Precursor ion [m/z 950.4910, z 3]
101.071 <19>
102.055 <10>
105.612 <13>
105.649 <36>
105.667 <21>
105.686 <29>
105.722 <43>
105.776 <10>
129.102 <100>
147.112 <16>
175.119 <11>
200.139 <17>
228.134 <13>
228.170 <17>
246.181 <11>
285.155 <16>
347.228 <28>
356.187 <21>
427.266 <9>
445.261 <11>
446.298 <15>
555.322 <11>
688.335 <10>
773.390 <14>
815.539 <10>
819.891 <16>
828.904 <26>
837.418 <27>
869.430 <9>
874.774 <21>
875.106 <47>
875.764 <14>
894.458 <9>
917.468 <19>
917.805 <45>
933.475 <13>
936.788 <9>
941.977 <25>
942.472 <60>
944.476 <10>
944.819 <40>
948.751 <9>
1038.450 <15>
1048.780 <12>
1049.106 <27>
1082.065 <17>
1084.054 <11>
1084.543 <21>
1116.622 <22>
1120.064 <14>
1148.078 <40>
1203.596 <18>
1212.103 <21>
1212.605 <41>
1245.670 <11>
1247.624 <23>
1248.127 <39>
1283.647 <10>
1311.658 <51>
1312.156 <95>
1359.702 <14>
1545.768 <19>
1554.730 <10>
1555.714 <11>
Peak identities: 175.119 -> y1 | 445.261 -> y3 | 819.891 -> y14²⁺ | 933.475 -> y16²⁺ | 1084.054 -> y19²⁺ | 1148.078 -> y21²⁺ | 1212.103 -> y22²⁺ | 1247.624 -> y23²⁺ | 1311.658 -> y25²⁺ | 874.774 -> y25³⁺ | 917.468 -> y26³⁺ | 228.170 -> b2 | 427.266 -> b5 | 555.322 -> b6 | 1203.596 -> y22-NH3²⁺ | 944.476 -> precursor-H2O³⁺ | 944.819 -> precursor-NH3³⁺ | 101.071 -> imm. Q | 102.055 -> imm. E | 875.106 -> y25³⁺ isotope | 917.805 -> y26³⁺ isotope | 1212.605 -> y22²⁺ isotope | 1248.127 -> y23²⁺ isotope | 1312.156 -> y25²⁺ isotope
Sequences that fit:
#1 VKGAAQGATEAVKQTLGLGEHDQDNRR (confidence 0.90)
Modified residues: none
Monoisotopic mass: 2848.4540 Da
Intensity explained: 44%
Bond coverage: 10 of 26
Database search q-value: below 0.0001
Likely also present: NLQGENEGEDKGAIVTVK [z=2] - 147.112 -> y1 | 228.134 -> b2 | 246.181 -> y2 | 347.228 -> y3 | 446.298 -> y4 | 815.539 -> y8 | 1116.622 -> y11 | 1245.670 -> y12 | 1359.702 -> y13 | 1545.768 -> y15 | 1554.730 -> b15

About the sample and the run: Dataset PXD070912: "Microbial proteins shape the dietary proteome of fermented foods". Proteins were cut into peptides with trypsin. Note that the data were acquired on Orbitrap Exploris 480 with HCD fragmentation.